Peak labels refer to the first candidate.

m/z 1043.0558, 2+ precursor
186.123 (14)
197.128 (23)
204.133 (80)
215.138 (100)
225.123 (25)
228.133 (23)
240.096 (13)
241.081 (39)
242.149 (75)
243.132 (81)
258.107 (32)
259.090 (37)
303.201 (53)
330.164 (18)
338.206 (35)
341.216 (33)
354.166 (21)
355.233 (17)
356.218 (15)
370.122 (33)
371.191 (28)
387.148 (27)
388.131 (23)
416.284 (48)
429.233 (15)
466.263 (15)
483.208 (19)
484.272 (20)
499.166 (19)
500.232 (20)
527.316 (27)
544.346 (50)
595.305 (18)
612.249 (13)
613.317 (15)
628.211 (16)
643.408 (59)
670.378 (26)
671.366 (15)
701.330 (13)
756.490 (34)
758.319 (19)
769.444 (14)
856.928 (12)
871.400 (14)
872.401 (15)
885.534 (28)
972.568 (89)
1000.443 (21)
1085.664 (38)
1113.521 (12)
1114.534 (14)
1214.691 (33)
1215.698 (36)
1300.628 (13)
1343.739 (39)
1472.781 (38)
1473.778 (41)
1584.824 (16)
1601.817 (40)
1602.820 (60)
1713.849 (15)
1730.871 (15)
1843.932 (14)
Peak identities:
204.133 y2 +GK
303.201 y3 +V
416.284 y4 +L
544.346 y5 +Q
643.408 y6 +V
756.490 y7 +I
885.534 y8 +E
972.568 y9 +S
1085.664 y10 +L
1214.691 y11 +E
1343.739 y12 +E
1472.781 y13 +E
1601.817 y14 +E
243.132 b2 +EI
356.218 b3 +L
484.272 b4 +Q
613.317 b5 +E
871.400 b7 +EE
1000.443 b8 +E
1113.521 b9 +L
186.123 y2-H2O
527.316 y5-NH3
856.928 y15-NH3++
225.123 b2-H2O
338.206 b3-H2O
466.263 b4-H2O
595.305 b5-H2O
215.138 a2
228.133 int VQ
240.096 int QE-H2O
241.081 int EE-H2O
242.149 int LQ
258.107 int QE
259.090 int EE
330.164 int ELS
341.216 int IVQ
355.233 int ILQ
370.122 int EEE-H2O
371.191 int LQE
387.148 int QEE
388.131 int EEE
429.233 int SEIV
500.232 int LQEE
872.401 b7 13C
1114.534 b9 13C
1215.698 y11 13C
1473.778 y13 13C
1602.820 y14 13C
Best match: EILQEEEELSEIVQLVGK, probability 99%
Mods: none
Matched intensity: 86%
Cleavages seen: 15 of 17
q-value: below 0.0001
Protein: H(+)-transporting two-sector ATPase (MEDL_28798, A0A8S3S9G9)
Residues: 419-436
Species: Mytilus edulis
Neutral mass: 2084.097 Da

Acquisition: Sample: Mytilus edulis. Cleaved with trypsin. MS used: Q Exactive.